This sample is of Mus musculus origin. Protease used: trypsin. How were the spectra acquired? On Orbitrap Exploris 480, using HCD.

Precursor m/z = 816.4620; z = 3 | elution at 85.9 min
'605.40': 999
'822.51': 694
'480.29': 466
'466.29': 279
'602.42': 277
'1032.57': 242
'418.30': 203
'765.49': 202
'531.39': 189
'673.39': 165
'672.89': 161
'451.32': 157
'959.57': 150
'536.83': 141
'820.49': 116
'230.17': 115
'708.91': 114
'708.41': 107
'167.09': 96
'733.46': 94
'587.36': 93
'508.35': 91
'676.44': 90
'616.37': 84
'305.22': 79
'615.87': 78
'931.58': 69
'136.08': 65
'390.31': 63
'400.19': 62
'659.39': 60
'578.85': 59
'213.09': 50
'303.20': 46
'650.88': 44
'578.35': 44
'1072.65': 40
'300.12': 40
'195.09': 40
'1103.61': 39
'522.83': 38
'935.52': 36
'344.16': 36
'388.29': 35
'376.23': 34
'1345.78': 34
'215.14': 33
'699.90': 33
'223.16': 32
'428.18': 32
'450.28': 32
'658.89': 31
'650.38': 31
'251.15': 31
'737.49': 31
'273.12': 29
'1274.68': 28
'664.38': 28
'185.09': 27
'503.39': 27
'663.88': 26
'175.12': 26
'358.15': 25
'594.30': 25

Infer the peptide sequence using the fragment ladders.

The neutral mass of the precursor (m/z 816.4620, 3+) is 2446.364 Da.

Start at 19.018 (water plus a proton) and follow the y series from the C-terminus:
y1 451.32: +432.30 = K(+304.21)
y2 508.35: +57.03 = G
y3 605.40: +97.05 = P
y4 676.44: +71.04 = A
y5 733.46: +57.02 = G
y6 820.49: +87.03 = S
y7 935.52: +115.03 = D
y8 1032.57: +97.05 = P
y9 1103.61: +71.04 = A
y11 1274.68: +171.07 = a mass that would fit G + N
MH+ - last y ion: 1172.69 = an open gap

b ladder from the N-terminus, baseline proton = 1.007:
b1 418.30: +417.29 = L/I with the terminal +304.21
b2 531.39: +113.09 = L/I
b3 602.42: +71.03 = A
b4 765.49: +163.07 = Y
b5 822.51: +57.02 = G
b6 959.57: +137.06 = H
b7 1072.65: +113.08 = L/I

Between the cleavages of b 1072.65 and y 1274.68, by the precursor mass: 101.05 = T

Together the steps give (tmtpro)-LLAYGHLT{171.07}APDSGAPGK(tmtpro), with each open stretch written as its mass. Leu and Ile weigh the same, so both are written L.

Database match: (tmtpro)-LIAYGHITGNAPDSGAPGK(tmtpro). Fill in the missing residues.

- GN: calculated 171.064, observed 171.07
Peptide mass: 2446.347 Da (calculated).

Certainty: 0.99
What each peak is: immonium Y = 136.08; internal GH-CO = 167.09; internal PD-CO = 185.09; internal GH = 195.09; internal PD = 213.09; internal IT = 215.14; internal HI-CO = 223.16; internal HI = 251.15; internal TGN = 273.12; internal PDS = 300.12; y(3)++ = 303.20; whole tag = 305.22; internal TGNA = 344.16; internal YGH = 358.15; a(1) = 390.31; b(1) = 418.30; internal PDSGA = 428.18; y(1) = 451.32; b(6)++ = 480.29; a(2) = 503.39; y(2) = 508.35; b(2) = 531.39; b(7)++ = 536.83; b(8)-H2O++ = 578.35; b(8)-H2O++ 13C = 578.85; b(8)++ = 587.36; b(3) = 602.42; y(3) = 605.40; b(9)++ = 615.87; b(9)++ 13C = 616.37; b(10)-H2O++ = 663.88; b(10)-H2O++ 13C = 664.38; b(10)++ = 672.89; b(10)++ 13C = 673.39; y(4) = 676.44; b(11)++ = 708.41; b(11)++ 13C = 708.91; y(5) = 733.46; a(4) = 737.49; b(4) = 765.49; y(6) = 820.49; b(5) = 822.51; a(6) = 931.58; y(7) = 935.52; b(6) = 959.57; y(8) = 1032.57; b(7) = 1072.65; y(9) = 1103.61; y(11) = 1274.68